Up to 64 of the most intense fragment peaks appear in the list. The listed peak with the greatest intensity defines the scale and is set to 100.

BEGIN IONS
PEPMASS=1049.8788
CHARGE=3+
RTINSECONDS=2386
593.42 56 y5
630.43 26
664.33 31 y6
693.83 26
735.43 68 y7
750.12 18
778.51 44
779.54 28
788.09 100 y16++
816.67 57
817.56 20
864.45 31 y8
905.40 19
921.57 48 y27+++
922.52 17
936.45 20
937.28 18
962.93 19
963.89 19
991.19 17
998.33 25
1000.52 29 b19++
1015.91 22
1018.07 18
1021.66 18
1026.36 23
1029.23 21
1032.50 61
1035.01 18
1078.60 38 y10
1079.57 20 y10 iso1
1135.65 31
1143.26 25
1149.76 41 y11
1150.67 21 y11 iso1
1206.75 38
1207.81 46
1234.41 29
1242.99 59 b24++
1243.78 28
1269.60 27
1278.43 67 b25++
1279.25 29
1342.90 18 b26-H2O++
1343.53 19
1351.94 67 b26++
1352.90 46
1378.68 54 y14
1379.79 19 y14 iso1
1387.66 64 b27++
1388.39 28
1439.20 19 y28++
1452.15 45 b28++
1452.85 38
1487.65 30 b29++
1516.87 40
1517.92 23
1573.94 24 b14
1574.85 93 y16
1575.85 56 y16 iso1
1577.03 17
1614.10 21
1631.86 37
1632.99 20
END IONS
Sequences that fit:
1. [+57.0215]-TIDEVFTGKPLTTIPVGTAADVEAAFAEAR: 0.20
2. TIDEVFTGK[+57.0215]PLTTIPVGTAADVEAAFAEAR: 0.15
3. TIDE[+57.0215]VFTGKPLTTIPVGTAADVEAAFAEAR: 0.15
4. TID[+57.0215]EVFTGKPLTTIPVGTAADVEAAFAEAR: 0.10
Precursor neutral mass: 3146.615 Da

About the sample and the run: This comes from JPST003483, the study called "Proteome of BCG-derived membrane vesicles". Organism: Mycobacterium tuberculosis variant bovis BCG. Sample details: strain: BCG; material: membrane vesicles; extract: SDS-PAGE in-gel tryptic digest. Digestion enzyme: trypsin. What were the spectra measured on? LTQ Orbitrap Velos Pro. Fragments were measured at unit resolution, so match them within 0.5 m/z.